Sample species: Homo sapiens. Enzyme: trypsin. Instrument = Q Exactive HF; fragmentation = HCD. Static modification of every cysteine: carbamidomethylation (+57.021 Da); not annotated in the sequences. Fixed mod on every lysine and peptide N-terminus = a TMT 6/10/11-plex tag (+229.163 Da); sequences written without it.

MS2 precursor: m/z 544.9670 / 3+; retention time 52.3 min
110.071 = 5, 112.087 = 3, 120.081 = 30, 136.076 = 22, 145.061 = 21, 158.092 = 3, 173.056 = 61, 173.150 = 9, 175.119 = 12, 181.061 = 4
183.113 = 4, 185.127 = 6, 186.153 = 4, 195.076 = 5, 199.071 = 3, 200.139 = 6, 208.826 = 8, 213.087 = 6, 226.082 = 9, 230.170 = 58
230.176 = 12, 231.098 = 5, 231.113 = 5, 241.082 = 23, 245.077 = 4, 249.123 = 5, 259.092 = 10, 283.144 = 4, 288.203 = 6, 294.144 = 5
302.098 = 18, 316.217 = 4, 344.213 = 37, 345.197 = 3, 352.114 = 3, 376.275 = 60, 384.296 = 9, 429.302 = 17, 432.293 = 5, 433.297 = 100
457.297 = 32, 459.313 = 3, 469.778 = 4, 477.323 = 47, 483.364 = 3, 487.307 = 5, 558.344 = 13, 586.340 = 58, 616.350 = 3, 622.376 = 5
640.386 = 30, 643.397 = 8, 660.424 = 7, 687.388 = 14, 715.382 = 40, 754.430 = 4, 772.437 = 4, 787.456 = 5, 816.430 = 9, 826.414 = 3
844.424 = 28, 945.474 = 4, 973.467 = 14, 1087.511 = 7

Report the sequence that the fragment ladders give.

With m/z 544.9670 and charge 3+, the precursor has a neutral mass of 1631.879 Da.

y ions in order from the C-terminus, measured from water plus a proton (19.018):
y1 376.275: +357.257 = K(+229.16)
y2 433.297: +57.022 = G
y4 660.424: +227.127 = a gap, perhaps A + R, or L/I + N, or Q + V
Subtract the last y ion from the whole peptide (MH+): 972.46 = a gap of unknown composition

b ladder as read from the N-terminus, with a proton (1.007) as the base:
b1 344.213: +343.206 = N with the terminal +229.16
b2 457.297: +113.084 = L/I
b3 586.340: +129.043 = E
b4 715.382: +129.042 = E
b5 844.424: +129.042 = E
b6 973.467: +129.043 = E
b7 1087.511: +114.044 = N
Step from the final b ion to the whole peptide (MH+ - H2O): 527.36 = a gap of unknown composition

Joining the ladders at b 1087.511 and y 433.297: 113.09 = L/I

The peptide comes out as NLEEEENLGK, calculated mass 1631.877 Da. The masses do not tell L from I, so that choice is not read from the ladders.

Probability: 99%
Peak assignments: 376.275 [y1]; 433.297 [y2]; 660.424 [y4]; 344.213 [b1]; 457.297 [b2]; 586.340 [b3]; 715.382 [b4]; 844.424 [b5]; 973.467 [b6]; 1087.511 [b7]; 643.397 [y4-NH3]; 772.437 [y5-NH3]; 826.414 [b5-H2O]; 316.217 [a1]; 429.302 [a2]; 558.344 [a3]; 687.388 [a4]; 816.430 [a5]; 945.474 [a6]; 231.098 [internal-EE-CO]; 241.082 [internal-EE-H2O]; 259.092 [internal-EE]; 230.170 [intact tag]